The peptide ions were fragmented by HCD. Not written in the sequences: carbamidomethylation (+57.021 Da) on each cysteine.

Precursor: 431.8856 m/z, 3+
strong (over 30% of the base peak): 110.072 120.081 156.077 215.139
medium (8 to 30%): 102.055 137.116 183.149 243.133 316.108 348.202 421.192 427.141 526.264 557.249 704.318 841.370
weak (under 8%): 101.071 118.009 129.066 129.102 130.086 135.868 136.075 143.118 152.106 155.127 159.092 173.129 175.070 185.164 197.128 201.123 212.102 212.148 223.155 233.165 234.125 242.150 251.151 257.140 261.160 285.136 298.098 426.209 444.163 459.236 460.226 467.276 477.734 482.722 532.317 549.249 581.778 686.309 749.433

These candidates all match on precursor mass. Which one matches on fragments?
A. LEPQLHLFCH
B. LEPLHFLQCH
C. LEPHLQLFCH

B, peptide LEPLHFLQCH. Matched b and y ions: 5 for A, 10 for B and 6 for C.

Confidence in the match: 99%
Peak assignments:
  156.077 y1
  316.108 y2
  444.163 y3
  557.249 y4
  704.318 y5
  841.370 y6
  421.192 y6++
  477.734 y7++
  526.264 y8++
  243.133 b2
  298.098 y2-H2O
  427.141 y3-NH3
  581.778 y9-H2O++
  215.139 a2
  426.209 prec-NH3+++
  223.155 int(LH-CO)
  233.165 int(FL-CO)
  242.150 int(LQ)
  251.151 int(LH)
  257.140 int(HF-CO)
  261.160 int(FL)
  285.136 int(HF)
  348.202 int(PLH)
  549.249 int(FLQC)
  101.071 immonium Q
  102.055 immonium E
  110.072 immonium H
  120.081 immonium F